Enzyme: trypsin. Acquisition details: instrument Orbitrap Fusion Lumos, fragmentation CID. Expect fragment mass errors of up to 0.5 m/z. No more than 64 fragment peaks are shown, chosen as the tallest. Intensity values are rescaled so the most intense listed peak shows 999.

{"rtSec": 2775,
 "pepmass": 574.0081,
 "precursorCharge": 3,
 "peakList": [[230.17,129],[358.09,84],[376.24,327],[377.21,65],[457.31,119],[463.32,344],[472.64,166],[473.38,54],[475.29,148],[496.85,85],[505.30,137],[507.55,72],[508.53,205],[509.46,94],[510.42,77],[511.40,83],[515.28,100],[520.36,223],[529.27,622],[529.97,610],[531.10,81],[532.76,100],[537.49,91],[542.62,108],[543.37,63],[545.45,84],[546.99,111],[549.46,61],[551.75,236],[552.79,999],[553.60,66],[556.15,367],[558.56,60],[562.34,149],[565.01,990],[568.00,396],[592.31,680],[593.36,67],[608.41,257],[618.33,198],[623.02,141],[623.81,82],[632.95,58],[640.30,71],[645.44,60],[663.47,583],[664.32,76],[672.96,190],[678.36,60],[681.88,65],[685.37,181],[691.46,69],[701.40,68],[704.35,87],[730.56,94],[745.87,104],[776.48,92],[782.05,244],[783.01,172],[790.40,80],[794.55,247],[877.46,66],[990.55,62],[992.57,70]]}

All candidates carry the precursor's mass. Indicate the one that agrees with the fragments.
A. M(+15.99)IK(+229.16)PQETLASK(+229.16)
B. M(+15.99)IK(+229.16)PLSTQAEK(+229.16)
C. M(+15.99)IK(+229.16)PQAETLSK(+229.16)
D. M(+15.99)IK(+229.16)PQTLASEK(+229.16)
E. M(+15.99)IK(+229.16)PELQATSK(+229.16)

Candidate D.

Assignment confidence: 0.99
What each peak is: {"376.24": "y_1+", "505.30": "y_2+", "592.31": "y_3+", "663.47": "y_4+", "776.48": "y_5+", "877.46": "y_6+", "551.75": "y_8++", "730.56": "y_9++", "618.33": "b_3+", "472.64": "b_6++", "529.27": "b_7++", "565.01": "b_8++", "608.41": "b_9++", "672.96": "b_10++", "645.44": "y_4-H2O+", "520.36": "b_7-H2O++", "568.00": "precursor-H2O+++", "377.21": "y_1+ isotope", "593.36": "y_3+ isotope", "664.32": "y_4+ isotope"}